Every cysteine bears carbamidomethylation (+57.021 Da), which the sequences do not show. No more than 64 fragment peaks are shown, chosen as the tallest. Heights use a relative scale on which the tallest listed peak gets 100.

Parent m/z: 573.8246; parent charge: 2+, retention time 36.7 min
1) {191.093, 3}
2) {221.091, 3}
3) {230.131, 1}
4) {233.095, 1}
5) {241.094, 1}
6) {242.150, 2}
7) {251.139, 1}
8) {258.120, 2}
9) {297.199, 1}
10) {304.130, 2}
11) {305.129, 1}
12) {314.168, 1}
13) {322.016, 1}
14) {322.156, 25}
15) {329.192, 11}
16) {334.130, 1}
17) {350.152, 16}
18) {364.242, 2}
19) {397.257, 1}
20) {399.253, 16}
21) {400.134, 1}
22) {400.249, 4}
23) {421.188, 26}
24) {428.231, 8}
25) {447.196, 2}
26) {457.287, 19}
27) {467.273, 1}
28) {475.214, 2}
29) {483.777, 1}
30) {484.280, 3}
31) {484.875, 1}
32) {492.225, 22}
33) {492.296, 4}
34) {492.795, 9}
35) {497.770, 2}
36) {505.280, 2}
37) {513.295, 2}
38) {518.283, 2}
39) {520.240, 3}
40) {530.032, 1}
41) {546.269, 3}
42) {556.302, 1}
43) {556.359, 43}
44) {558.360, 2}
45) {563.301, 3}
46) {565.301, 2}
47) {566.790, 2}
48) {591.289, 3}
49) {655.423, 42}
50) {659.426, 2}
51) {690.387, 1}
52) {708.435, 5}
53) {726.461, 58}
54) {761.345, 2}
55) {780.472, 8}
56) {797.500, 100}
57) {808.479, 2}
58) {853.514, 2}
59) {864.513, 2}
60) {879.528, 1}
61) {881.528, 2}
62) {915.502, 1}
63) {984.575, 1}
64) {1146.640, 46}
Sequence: YWAAVVKPGR
How sure: secure
Other candidates: none found
Chemical formula: C55H83N15O12; Theoretical neutral mass: 1145.6346 Da; Matched intensity: 84%; Cleavages seen: 8 of 9; Species: Flavobacterium johnsoniae; Neutral mass: 1145.635 Da; Cleavage: one end was not made by the enzyme; Order taken from the database: G9-R10
Ion assignments: 242.150 = int. AAV, 322.156 = a2, 329.192 = y3, 350.152 = b2, 399.253 = y8++, 421.188 = b3, 428.231 = int. WAAV, 457.287 = y4, 483.777 = y9-NH3++, 492.225 = b4, 492.296 = y9++, 556.359 = y5, 563.301 = a5, 565.301 = p-NH3++, 591.289 = b5, 655.423 = y6, 726.461 = y7, 780.472 = y8-NH3, 797.500 = y8, 915.502 = b8, 1146.640 = p

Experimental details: In terms of species, the sample is from Flavobacterium johnsoniae. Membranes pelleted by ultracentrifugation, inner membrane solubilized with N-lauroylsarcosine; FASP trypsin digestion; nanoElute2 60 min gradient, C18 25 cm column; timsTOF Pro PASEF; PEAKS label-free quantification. The peptides come from proteins digested with trypsin. Spectra were acquired on timsTOF Pro.